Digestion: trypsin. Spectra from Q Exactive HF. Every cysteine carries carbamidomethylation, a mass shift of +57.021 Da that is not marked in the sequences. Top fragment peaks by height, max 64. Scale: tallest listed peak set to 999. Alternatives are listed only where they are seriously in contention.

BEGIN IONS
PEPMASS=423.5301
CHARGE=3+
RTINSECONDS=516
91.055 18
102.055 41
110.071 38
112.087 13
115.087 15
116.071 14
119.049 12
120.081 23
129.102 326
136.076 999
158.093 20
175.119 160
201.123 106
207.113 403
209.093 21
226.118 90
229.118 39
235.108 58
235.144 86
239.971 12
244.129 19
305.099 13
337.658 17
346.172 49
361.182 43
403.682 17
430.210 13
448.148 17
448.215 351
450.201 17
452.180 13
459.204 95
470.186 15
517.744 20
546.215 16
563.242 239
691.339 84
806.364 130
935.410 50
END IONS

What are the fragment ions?
y1 = 175.12, y3 = 361.18, y4 = 448.22, y5 = 563.24, y6 = 691.34, y6++ = 346.17, y7 = 806.36, y7++ = 403.68, y8 = 935.41, y9++ = 517.74, b2 = 235.11, y1-NH3 = 158.09, y5-NH3 = 546.22, y6-NH3++ = 337.66, y8-H2O++ = 459.20, a2 = 207.11, internal VE-CO = 201.12, internal VE = 229.12, internal DK = 244.13, immonium E = 102.06, immonium R-NH3 = 112.09, immonium Y = 136.08

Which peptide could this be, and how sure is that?
AYVEDKDSGER - 0.99

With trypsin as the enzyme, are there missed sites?
Yes; the enzyme missed 1, after K6.